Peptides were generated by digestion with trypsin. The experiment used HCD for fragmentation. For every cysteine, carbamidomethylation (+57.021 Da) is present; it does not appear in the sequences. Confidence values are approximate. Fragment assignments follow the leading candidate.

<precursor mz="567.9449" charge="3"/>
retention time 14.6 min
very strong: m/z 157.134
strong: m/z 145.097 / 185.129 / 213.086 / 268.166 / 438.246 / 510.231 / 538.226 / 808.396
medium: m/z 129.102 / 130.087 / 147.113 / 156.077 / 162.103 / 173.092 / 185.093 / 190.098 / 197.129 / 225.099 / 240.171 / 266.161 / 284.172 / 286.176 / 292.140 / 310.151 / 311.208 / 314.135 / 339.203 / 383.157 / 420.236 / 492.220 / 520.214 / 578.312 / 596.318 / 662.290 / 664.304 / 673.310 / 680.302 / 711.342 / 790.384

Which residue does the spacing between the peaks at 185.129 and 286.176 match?
They sit 101.047 apart, and that matches threonine (T) (residue mass 101.048).

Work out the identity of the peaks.
147.113 → y1 +K
284.172 → y2 +H
438.246 → y4 +PG
596.318 → y6 +GT
711.342 → y7 +N[+0.9840]
808.396 → y8 +P
673.310 → y13(2+)
185.129 → b2 +AL
286.176 → b3 +T
129.102 → y1-H2O
130.087 → y1-NH3
266.161 → y2-H2O
420.236 → y4-H2O
790.384 → y8-H2O
664.304 → y13-H2O(2+)
268.166 → b3-H2O
339.203 → b4-H2O
157.134 → a2
145.097 → internal TA-CO
173.092 → internal TA
185.093 → internal PD-CO
213.086 → internal PD
225.099 → internal SH
292.140 → internal PGH
314.135 → internal PDT
538.226 → internal PDTSH

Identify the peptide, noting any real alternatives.
ALTAPDTSHPN[+0.9840]GTPGHK 0.99

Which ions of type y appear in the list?
y1, y2, y4, y6, y7, y8 and y13.

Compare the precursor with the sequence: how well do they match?
The error is +0.6 ppm, given a calculated m/z of 567.9445.

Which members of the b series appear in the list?
b2 and b3.

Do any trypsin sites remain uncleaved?
No missed cleavages.